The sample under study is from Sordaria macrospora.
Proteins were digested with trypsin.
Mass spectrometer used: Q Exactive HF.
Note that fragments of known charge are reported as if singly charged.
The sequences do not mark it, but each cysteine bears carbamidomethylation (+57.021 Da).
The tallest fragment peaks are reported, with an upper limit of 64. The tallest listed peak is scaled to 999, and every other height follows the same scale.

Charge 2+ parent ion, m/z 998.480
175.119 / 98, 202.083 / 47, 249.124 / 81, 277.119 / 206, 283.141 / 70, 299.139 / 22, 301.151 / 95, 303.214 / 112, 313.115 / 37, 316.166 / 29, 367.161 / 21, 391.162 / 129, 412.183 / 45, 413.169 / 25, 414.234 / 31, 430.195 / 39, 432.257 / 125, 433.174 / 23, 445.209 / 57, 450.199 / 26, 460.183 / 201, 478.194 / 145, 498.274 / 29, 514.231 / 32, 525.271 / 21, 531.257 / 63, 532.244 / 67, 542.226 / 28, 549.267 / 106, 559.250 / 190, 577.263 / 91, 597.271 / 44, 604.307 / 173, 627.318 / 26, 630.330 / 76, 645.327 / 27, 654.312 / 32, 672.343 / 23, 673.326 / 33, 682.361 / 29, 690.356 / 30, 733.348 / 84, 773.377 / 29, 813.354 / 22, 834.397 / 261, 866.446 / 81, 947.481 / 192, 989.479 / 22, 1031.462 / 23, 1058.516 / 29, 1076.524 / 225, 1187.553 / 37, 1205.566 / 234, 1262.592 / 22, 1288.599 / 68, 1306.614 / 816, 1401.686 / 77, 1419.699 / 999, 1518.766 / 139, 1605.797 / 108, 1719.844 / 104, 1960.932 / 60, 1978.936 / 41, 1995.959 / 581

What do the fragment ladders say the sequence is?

The precursor at m/z 998.480 with charge 2+ has a neutral mass of 1994.945 Da.

y ions, from the C-terminus, starting at water plus a proton (19.018):
y1 175.119: +156.101 = R
y2 303.214: +128.095 = K
y3 432.257: +129.043 = E
y5 604.307: +172.050 = a gap consistent with D + G
y6 733.348: +129.041 = E
y7 834.397: +101.049 = T
y8 947.481: +113.084 = L/I
y9 1076.524: +129.043 = E
y10 1205.566: +129.042 = E
y11 1306.614: +101.048 = T
y12 1419.699: +113.085 = L/I
y13 1518.766: +99.067 = V
y14 1605.797: +87.031 = S
y15 1719.844: +114.047 = N
From the last y ion to the intact peptide (MH+): 276.11 = a gap consistent with E + F

Start at 1.007 (a proton) and follow the b series from the N-terminus:
b2 277.119: +276.112 = a gap consistent with E + F
b3 391.162: +114.043 = N
b4 478.194: +87.032 = S
b5 577.263: +99.069 = V

Putting the steps together: {276.112}NSVLTEELTE{172.050}EKR. This is not a full sequence. Read L as L or I.

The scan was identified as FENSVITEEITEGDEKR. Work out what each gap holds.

The gap of 276.112 is FE, calculated 276.111.
The gap of 172.050 is GD, calculated 172.048.
Total: 1994.943 Da calculated, 1994.945 Da from the precursor.

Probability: 99%
Matched peaks: 175.12 [y(1)]; 202.08 [internal-NS]; 249.12 [a(2)]; 277.12 [b(2)]; 283.14 [internal-NSV-H2O]; 301.15 [internal-NSV]; 303.21 [y(2)]; 391.16 [b(3)]; 414.23 [internal-NSVI]; 430.20 [internal-ENSV]; 432.26 [y(3)]; 450.20 [a(4)]; 460.18 [b(4)-H2O]; 478.19 [b(4)]; 549.27 [a(5)]; 559.25 [b(5)-H2O]; 577.26 [b(5)]; 604.31 [y(5)]; 672.34 [b(6)-H2O]; 673.33 [b(6)-NH3]; 733.35 [y(6)]; 773.38 [b(7)-H2O]; 834.40 [y(7)]; 947.48 [y(8)]; 989.48 [prec-H2O^2]; 1031.46 [b(9)-H2O]; 1058.52 [y(9)-H2O]; 1076.52 [y(9)]; 1187.55 [y(10)-H2O]; 1205.57 [y(10)]; 1288.60 [y(11)-H2O]; 1306.61 [y(11)]; 1401.69 [y(12)-H2O]; 1419.70 [y(12)]; 1518.77 [y(13)]; 1605.80 [y(14)]; 1719.84 [y(15)]; 1995.96 [prec]